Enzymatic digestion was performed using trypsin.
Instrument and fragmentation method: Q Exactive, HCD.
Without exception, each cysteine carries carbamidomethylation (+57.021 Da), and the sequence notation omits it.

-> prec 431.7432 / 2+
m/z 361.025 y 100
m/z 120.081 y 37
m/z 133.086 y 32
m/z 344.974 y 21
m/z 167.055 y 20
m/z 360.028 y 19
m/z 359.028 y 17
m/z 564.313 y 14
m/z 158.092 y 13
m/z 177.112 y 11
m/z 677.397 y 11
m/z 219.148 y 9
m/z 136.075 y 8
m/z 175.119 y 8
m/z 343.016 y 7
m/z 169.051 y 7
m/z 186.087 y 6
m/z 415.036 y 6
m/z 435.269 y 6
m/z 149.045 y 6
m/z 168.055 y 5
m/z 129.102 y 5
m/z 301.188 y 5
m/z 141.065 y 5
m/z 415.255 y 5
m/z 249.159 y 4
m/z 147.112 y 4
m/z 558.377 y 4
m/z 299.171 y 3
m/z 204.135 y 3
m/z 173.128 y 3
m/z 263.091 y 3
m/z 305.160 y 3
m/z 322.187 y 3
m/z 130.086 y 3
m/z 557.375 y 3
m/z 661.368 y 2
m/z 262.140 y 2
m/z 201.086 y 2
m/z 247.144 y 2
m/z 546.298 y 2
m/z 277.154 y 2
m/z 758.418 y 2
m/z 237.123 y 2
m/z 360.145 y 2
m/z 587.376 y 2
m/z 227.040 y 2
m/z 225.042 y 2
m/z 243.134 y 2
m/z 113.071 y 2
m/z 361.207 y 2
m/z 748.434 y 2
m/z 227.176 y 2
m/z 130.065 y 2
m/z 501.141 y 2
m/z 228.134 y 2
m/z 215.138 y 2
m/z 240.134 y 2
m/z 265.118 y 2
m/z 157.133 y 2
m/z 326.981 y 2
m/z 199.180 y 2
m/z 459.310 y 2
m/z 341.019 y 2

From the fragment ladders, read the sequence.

The neutral mass is 861.472 Da for the 2+ precursor at m/z 431.7432.

y ladder from the C-terminus, baseline water + proton = 19.018:
y1 175.119: +156.101 = R
y2 322.187: +147.068 = F
y3 435.269: +113.082 = L/I
y4 564.313: +129.044 = E
y5 677.397: +113.084 = L/I
y6 748.434: +71.037 = A
Delta (MH+ - last y): 114.05 = N

Beginning at a proton (1.007), read the b ions from the N-terminus:
b2 186.087: +185.080 = maybe A + N, or G + Q; order not shown
b3 299.171: +113.084 = L/I

Matched to NAIELFR, 861.471 Da calc. The ladders do not distinguish L from I.

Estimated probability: 99%
Peak assignments: 175.119 [y1 +R], 322.187 [y2 +F], 435.269 [y3 +L], 564.313 [y4 +E], 677.397 [y5 +I], 748.434 [y6 +A], 186.087 [b2 +NA], 299.171 [b3 +I], 305.160 [y2-NH3], 546.298 [y4-H2O], 158.092 [a2], 120.081 [immonium F]